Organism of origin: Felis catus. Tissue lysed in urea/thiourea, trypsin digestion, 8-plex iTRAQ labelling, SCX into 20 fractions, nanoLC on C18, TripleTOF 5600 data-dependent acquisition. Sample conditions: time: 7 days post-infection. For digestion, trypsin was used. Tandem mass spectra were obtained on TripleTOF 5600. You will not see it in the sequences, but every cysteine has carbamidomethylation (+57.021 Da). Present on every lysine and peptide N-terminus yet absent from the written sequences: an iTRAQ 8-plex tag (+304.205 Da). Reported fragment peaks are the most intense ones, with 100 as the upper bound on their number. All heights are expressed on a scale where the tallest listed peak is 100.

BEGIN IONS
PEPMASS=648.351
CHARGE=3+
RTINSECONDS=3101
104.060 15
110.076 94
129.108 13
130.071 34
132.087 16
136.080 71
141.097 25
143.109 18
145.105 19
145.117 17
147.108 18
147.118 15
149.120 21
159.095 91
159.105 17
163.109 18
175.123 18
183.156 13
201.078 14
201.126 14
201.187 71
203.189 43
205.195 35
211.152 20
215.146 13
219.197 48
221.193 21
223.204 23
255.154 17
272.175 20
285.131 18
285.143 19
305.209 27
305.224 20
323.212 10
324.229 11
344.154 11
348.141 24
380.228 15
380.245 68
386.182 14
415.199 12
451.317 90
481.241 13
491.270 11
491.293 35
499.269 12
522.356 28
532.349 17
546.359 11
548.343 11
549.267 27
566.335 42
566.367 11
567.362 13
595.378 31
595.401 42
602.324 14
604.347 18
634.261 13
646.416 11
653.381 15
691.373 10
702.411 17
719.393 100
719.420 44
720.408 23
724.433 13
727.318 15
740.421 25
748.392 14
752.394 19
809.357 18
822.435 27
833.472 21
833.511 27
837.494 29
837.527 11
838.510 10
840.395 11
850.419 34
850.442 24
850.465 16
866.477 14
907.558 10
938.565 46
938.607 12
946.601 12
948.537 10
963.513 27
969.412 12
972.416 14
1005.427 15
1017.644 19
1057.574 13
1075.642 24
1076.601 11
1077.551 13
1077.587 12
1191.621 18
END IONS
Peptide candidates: {"WLDMLNNWDK": "90%"}
Modifications: only the fixed ones
Formula: C75[13C]14H135N21[15N]2O23S
Calculated mass: 1942.0232 Da
From protein: Rab-GAP TBC domain-containing protein (TBC1D10A, A0ABI7YQQ4)
Taxon: Felis catus
Precursor neutral mass: 1942.031 Da
Residues whose order the peaks leave open: L2-D3
Annotation:
  451.317 y1
  491.293 b1
  548.343 y2-H2O
  566.335 y2
  719.393 b3
  850.442 b4
  866.477 y4
  963.513 b5
  1077.587 b6
  1191.621 b7